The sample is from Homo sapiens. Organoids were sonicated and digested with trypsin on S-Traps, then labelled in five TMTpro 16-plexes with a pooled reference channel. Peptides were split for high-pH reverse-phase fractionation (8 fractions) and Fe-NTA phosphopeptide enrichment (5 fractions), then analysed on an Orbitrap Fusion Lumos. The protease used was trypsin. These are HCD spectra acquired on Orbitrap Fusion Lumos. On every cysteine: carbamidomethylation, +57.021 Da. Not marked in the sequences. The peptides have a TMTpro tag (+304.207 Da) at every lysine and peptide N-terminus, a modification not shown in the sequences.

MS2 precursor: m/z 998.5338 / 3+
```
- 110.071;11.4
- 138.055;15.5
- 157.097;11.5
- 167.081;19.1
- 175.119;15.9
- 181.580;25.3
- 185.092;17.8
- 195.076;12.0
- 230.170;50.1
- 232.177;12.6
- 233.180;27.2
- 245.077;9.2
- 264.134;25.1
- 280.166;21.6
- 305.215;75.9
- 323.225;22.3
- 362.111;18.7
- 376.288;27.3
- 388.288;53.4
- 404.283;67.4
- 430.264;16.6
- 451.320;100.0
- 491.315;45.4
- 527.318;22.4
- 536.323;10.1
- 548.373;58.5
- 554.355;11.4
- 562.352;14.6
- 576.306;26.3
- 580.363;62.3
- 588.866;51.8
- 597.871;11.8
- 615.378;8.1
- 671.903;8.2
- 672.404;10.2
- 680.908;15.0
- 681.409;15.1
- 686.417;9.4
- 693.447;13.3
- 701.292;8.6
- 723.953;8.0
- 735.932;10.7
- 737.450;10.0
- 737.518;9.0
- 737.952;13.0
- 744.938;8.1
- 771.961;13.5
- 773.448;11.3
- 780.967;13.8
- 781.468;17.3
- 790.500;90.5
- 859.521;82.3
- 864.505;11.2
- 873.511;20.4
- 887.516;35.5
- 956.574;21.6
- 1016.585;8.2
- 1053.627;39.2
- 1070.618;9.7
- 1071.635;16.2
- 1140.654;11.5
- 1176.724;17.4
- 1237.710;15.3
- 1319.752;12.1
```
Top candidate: VSPSKS(ph)PSLSPSPPS(ph)PLEK
Assignment confidence: 90%
Competing matches: VSPSKSPS(ph)LSPSPPS(ph)PLEK, probability 5%
Localization is not certain.
Modifications: phosphorylation on S6 and phosphorylation on S15 | Precursor error: +1.7 ppm | Backbone bonds with an ion: 8 of 18 | Protein: Microtubule-associated protein 1B (MAP1B, P46821) | Position in protein: 1251-1269 | Species: Homo sapiens | Stretches of unproven order: P3-K5, S6-S12, P13-S15
What each peak is (best match): SP-CO internal (157.097), SP-H2O internal (167.081), SP internal (185.092), intact tag (305.215), PPS(ph) internal (362.111), a1+ (376.288), b1+ (404.283), y5-H3PO4++ (430.264), y1+ (451.320), b2+ (491.315), y7-H3PO4++ (527.318), b5++ (554.355), y2-H2O+ (562.352), y7++ (576.306), y2+ (580.363), b6-H3PO4++ (588.866), b8-H3PO4++ (680.908), b8-H3PO4++ isotope (681.409), y3+ (693.447), PPS(ph)PLE internal (701.292), b9-H3PO4++ (737.450), b9-H3PO4++ isotope (737.952), b10-H3PO4++ (780.967), b10-H3PO4++ isotope (781.468), y4+ (790.500), y5-H3PO4+ (859.521), y6-H3PO4+ (956.574), y7-H3PO4+ (1053.627), y8-H3PO4+ (1140.654), b6-H3PO4+ (1176.724), y9-H3PO4+ (1237.710)